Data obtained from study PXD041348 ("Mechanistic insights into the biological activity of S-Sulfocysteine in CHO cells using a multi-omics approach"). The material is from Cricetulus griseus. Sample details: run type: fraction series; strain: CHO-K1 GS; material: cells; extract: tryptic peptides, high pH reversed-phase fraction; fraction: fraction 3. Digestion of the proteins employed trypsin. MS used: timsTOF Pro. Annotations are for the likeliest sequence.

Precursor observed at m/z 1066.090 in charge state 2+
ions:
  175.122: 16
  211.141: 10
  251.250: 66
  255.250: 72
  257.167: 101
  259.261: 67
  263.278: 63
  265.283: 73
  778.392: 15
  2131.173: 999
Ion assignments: y1 at 175.122, b5 at 778.392, p at 2131.173
Best match: (+304.21)-EDAGTPLVTPSLLQMVR
Confidence: 60%